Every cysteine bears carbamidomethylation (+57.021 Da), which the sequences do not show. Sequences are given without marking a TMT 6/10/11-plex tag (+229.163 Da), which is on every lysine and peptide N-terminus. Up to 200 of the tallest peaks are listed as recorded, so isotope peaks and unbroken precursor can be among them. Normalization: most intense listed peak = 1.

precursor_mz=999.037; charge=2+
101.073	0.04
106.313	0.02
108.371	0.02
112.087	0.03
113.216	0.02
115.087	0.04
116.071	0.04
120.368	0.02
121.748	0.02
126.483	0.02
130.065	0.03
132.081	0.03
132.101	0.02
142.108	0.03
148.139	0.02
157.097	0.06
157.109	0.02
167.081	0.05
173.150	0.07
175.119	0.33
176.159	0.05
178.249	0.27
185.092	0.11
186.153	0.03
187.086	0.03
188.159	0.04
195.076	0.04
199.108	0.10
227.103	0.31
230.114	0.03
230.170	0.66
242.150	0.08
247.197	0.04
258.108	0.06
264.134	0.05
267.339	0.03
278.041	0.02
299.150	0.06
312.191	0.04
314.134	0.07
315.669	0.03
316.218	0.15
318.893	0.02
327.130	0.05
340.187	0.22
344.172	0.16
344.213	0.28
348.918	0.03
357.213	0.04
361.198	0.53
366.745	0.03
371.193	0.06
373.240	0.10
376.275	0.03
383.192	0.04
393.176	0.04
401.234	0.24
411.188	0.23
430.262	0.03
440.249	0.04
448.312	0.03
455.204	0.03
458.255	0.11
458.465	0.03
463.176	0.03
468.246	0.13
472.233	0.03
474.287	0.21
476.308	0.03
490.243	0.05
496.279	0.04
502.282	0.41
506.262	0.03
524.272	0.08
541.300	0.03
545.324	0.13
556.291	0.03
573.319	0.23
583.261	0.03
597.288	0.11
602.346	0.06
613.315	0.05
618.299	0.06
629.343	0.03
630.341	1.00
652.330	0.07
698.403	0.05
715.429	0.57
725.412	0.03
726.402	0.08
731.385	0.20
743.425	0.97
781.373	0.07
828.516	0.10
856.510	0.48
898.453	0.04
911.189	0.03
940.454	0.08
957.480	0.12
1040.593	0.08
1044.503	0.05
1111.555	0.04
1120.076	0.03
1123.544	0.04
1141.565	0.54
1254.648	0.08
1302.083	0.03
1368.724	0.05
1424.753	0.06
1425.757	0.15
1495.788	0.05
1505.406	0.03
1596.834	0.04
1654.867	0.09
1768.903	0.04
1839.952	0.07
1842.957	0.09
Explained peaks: 175.119: y1 | 361.198: y2 | 490.243: y3 | 618.299: y4 | 731.385: y5 | 957.480: y7 | 1044.503: y8 | 1141.565: y9 | 1254.648: y10 | 1424.753: y12 | 1495.788: y13 | 1596.834: y14 | 344.213: b1 | 401.234: b2 | 502.282: b3 | 573.319: b4 | 630.341: b5 | 743.425: b6 | 856.510: b7 | 1040.593: b9 | 157.109: y1-H2O | 344.172: y2-NH3 | 472.233: y3-H2O | 940.454: y7-NH3 | 1123.544: y9-H2O | 556.291: b4-NH3 | 613.315: b5-NH3 | 725.412: b6-H2O | 726.402: b6-NH3 | 316.218: a1 | 373.240: a2 | 474.287: a3 | 545.324: a4 | 602.346: a5 | 715.429: a6 | 828.516: a7 | 157.097: int. PS-CO | 167.081: int. PS-H2O | 185.092: int. PS | 199.108: int. PE-CO | 227.103: int. PE | 230.114: int. GTA | 242.150: int. LQ | 258.108: int. QE | 314.134: int. SPE | 340.187: int. PEL | 371.193: int. ELQ | 411.188: int. PSPE | 468.246: int. PELQ | 524.272: int. PSPEL | 597.288: int. PELQE | 652.330: int. PSPELQ | 112.087: imm(R-NH3) | 230.170: cleaved tag
Candidate peptides:
- NGTAGLIPSPELQEWR (prob. 0.99)
Theoretical neutral mass: 1996.0581 Da
Explained intensity: 79%
Bond coverage: 14 of 15
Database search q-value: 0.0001
Protein match: Peripheral plasma membrane protein CASK (CASK, O14936)
Position in protein: 666-681
Protein's organism: Homo sapiens
Residues whose order the peaks leave open: P10-E11

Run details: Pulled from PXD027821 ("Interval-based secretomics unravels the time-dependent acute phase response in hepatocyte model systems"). The specimen is from Homo sapiens. The study measures time-resolved protein secretion of the hepatocyte cell lines HepG2 and HepaRG after acute-phase stimulation with IL1b or IL6, using short serum-free collection windows over several days. It also tests ADAM and matrix metalloprotease inhibitors, such as TAPI-0, for their effect on cell surface shedding. Samples were multiplexed with TMT labels. Sample details: material: secretome (cell culture supernatant). Digestion: trypsin. The peptides were measured on Q Exactive.